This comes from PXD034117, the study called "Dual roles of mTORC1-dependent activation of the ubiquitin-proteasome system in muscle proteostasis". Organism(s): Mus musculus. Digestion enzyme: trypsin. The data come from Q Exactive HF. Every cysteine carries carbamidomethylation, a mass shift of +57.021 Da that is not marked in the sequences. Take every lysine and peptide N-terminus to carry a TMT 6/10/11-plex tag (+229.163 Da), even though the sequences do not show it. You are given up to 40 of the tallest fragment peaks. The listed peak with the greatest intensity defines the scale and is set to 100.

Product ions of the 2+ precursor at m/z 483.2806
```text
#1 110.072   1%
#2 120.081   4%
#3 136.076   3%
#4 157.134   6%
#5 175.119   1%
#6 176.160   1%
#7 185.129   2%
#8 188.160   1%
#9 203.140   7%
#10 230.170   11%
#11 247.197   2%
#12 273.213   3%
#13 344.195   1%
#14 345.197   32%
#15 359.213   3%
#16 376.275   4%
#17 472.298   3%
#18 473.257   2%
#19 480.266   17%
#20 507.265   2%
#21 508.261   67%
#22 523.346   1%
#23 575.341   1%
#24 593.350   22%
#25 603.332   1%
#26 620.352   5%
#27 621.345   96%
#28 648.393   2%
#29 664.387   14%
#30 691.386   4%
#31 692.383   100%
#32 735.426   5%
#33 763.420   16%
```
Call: DYLAALA, moderate / DYLAAIA, very low
Mass alone cannot separate the I and L versions.
Measured neutral mass: 964.547 Da
Fragment ions for the leading candidate: Imm-Y 136.076, y2-H2O+ 185.129, y2+ 203.140, cleaved tag 230.170, b1+ 345.197, a2+ 480.266, b2+ 508.261, a3+ 593.350, b3-H2O+ 603.332, b3+ 621.345, a4+ 664.387, b4+ 692.383, a5+ 735.426, b5+ 763.420